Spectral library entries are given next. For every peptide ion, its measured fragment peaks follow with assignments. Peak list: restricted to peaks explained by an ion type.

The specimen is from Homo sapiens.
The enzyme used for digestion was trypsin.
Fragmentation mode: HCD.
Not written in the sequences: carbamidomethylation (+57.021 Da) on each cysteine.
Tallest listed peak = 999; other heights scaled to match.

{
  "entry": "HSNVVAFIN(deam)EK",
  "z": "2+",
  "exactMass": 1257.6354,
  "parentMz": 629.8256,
  "msms": [[110.0718, 966, "immonium H"], [120.0816, 169, "immonium F"], [129.1025, 279, "y1-H2O"], [130.0869, 166, "y1-NH3"], [147.1132, 274, "y1"], [197.1031, 65, "a2"], [202.0822, 40, "internal SN"], [225.0987, 619, "b2"], [258.1452, 696, "y2-H2O"], [276.1557, 999, "y2"], [313.1869, 51, "internal NVV"], [321.1299, 47, "b3-H2O"], [339.1412, 158, "b3"], [384.2235, 57, "internal NVVA"], [391.1828, 725, "y3"], [410.2148, 60, "a4"], [438.2112, 321, "b4"], [504.2682, 187, "y4"], [537.2761, 247, "b5"], [608.3141, 325, "b6"], [620.8207, 503, "prec-H2O^2"], [651.3362, 164, "y5"], [722.3751, 168, "y6"], [727.3885, 65, "a7"], [737.3797, 107, "b7-H2O"], [755.3845, 415, "b7"], [821.4488, 221, "y7"], [850.4520, 46, "b8-H2O"], [868.4730, 235, "b8"], [920.5106, 125, "y8"], [965.4795, 147, "b9-H2O"], [983.4911, 371, "b9"], [1034.5487, 266, "y9"], [1112.5422, 48, "b10"], [1121.5869, 372, "y10"]]
}
Conf.: almost certain

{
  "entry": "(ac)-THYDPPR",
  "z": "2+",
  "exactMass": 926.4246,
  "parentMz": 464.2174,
  "msms": [[110.0710, 120, "immonium H"], [116.0707, 28, "a1"], [136.0756, 29, "immonium Y"], [175.1187, 142, "y1"], [253.1304, 51, "a2"], [255.1441, 17, "y2-NH3"], [263.1138, 159, "b2-H2O"], [272.1704, 22, "y2"], [281.1245, 56, "b2"], [351.2144, 43, "y3-H2O"], [352.1980, 33, "y3-NH3"], [369.2244, 999, "y3"], [392.6897, 235, "y6^2"], [416.1560, 64, "internal HYD"], [426.1784, 13, "b3-H2O"], [455.2129, 136, "prec-H2O^2"], [484.2508, 57, "y4"], [541.2046, 102, "b4-H2O"], [559.2126, 52, "b4"], [647.3137, 303, "y5"], [784.3669, 22, "y6"]]
}
Conf.: almost certain